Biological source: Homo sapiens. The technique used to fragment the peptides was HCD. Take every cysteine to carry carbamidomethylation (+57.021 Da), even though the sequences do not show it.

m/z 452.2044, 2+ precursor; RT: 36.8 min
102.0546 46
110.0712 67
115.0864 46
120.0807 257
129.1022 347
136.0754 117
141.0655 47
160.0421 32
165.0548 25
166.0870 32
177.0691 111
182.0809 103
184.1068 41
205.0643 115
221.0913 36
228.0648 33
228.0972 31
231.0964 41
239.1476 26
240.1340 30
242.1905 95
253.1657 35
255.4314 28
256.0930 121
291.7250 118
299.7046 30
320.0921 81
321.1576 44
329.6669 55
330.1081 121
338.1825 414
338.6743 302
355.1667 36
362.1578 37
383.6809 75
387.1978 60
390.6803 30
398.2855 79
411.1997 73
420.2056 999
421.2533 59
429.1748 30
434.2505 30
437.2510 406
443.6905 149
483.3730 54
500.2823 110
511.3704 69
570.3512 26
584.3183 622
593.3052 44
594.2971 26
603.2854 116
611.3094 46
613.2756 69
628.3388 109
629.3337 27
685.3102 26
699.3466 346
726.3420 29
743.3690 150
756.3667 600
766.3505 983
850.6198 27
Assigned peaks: 182.0809 [y1], 338.1825 [y2], 437.2510 [y3], 584.3183 [y4], 699.3466 [y5], 756.3667 [y6], 205.0643 [b2], 320.0921 [b3], 321.1576 [y2-NH3], 141.0655 [b2-CH4SO], 256.0930 [b3-CH4SO], 177.0691 [a2], 420.2056 [parent-CH4SO^2], 443.6905 [parent-NH3^2], 120.0807 [Imm-F], 136.0754 [Imm-Y]
Peptide: M(ox)GDFVRY
How sure: very strong
Mods: oxidation on M1 | Elemental formula: C40H58N10O12S | Explained intensity: 53% | Bond coverage: 6 of 6 | Source protein: Peptidyl-prolyl cis-trans isomerase FKBP10 (FKBP10, Q96AY3) | Species: Homo sapiens